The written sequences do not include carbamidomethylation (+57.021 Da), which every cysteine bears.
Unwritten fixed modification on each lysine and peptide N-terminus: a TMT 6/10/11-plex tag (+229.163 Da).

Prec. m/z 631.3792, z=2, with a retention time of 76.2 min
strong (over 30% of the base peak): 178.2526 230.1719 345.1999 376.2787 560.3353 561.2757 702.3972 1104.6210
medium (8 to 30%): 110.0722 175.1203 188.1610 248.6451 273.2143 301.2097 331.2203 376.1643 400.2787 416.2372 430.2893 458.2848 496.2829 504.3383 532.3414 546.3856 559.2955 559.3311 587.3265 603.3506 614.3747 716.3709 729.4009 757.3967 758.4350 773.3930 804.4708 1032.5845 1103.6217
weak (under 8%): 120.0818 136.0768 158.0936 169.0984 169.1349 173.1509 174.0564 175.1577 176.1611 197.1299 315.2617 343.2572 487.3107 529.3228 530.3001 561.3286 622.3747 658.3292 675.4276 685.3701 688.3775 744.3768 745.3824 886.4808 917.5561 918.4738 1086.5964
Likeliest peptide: DLEEGLK
Certainty: 0.98
Modified residues: only the fixed ones
Molecular formula: C50[13C]8H98N10[15N]2O18
Matched intensity: 30%
Backbone bonds with an ion: 6 of 6
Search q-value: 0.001
Protein: NADH dehydrogenase (Ubiquinone) 30 kDa subunit (Dhaf_4284, B8FUL9)
Protein positions: 234-240
Protein's organism: Desulfitobacterium hafniense
Assigned peaks:
tag ion	230.17
b1	345.20
y1	376.28
a2	430.29
b2	458.28
y3	546.39
a3	559.33
b3	587.33
precursor-H2O++	622.37
y4	675.43
a4	688.38
b4	716.37
b5	773.39
y5	804.47
b6	886.48
y6	917.56

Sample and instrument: Organism: Desulfitobacterium hafniense DCB-2. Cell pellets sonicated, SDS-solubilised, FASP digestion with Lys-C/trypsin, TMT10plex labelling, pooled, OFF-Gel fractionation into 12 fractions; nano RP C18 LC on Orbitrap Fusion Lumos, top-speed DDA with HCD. Sample details: strain: DCB-2; material: cells; extract: OFF-Gel peptide fraction; fraction: 01. Protease for the digest: trypsin. Setup: Orbitrap Fusion Lumos, HCD.